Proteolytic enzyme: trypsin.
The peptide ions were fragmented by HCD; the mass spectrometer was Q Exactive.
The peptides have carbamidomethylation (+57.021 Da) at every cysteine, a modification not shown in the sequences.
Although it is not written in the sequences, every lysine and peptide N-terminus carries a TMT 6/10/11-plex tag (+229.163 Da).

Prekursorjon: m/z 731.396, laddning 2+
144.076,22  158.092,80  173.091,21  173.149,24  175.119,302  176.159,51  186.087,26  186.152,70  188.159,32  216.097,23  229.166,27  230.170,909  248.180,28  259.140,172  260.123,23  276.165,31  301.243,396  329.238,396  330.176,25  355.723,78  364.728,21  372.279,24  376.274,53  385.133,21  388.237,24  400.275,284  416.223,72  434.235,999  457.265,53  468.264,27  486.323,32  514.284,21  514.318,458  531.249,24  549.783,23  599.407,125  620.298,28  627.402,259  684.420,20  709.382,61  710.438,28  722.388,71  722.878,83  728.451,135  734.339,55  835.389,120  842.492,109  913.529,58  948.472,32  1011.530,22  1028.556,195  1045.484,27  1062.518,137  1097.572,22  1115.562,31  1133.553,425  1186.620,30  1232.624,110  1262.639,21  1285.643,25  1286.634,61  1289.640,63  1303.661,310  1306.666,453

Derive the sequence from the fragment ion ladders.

The neutral mass is 1460.777 Da for the 2+ precursor at m/z 731.396.

In the y series, reading runs from the C-terminus and begins at water plus a proton (19.018):
y1 175.119: +156.101 = R
y2 276.165: +101.046 = T
y4 434.235: +158.070 = a mass that would fit A + S, or G + T
y? 620.298: +186.063 = a mass that would fit W, or A + D, or E + G
y? 734.339: +114.041 = N
y? 835.389: +101.050 = T
y? 948.472: +113.083 = L/I
y? 1062.518: +114.046 = N
y? 1133.553: +71.035 = A
What remains between the final y ion and the whole peptide (MH+)? 328.23 = V with the terminal +229.16

Stepping through the b ions from the N-terminus, beginning from a proton (1.007):
b1 329.238: +328.231 = V with the terminal +229.16
b2 400.275: +71.037 = A
b3 514.318: +114.043 = N
b4 627.402: +113.084 = L/I
b5 728.451: +101.049 = T
b6 842.492: +114.041 = N
b7 913.529: +71.037 = A
b8 1028.556: +115.027 = D
b10 1186.620: +158.064 = a mass that would fit A + S, or G + T
Last b ion to whole peptide (MH+, less water): 257.15 = a mass that would fit R + T

These singly charged ions give only part of the sequence: VANLTNAD{158.064}TR. L stands for leucine or isoleucine, which have the same mass.

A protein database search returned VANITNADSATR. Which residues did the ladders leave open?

- SA: calculated 158.069, observed 158.064
Calculated mass 1460.779 Da; observed 1460.777 Da.

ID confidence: 0.99
Fragment annotation: 158.092: y1-NH3, 173.091: internal AT, 175.119: y1, 186.087: internal AN, 216.097: internal TN, 230.170: intact tag, 259.140: y2-NH3, 260.123: internal SAT, 276.165: y2, 301.243: a1, 329.238: b1, 330.176: y3-NH3, 372.279: a2, 400.275: b2, 416.223: y4-H2O, 434.235: y4, 486.323: a3, 514.318: b3, 531.249: y5-H2O, 599.407: a4, 620.298: y6, 627.402: b4, 710.438: b5-H2O, 722.388: parent-H2O^2+, 722.878: parent-NH3^2+, 728.451: b5, 734.339: y7, 835.389: y8, 842.492: b6, 913.529: b7, 948.472: y9, 1011.530: b8-NH3, 1028.556: b8, 1045.484: y10-NH3, 1062.518: y10, 1097.572: b9-H2O, 1133.553: y11, 1186.620: b10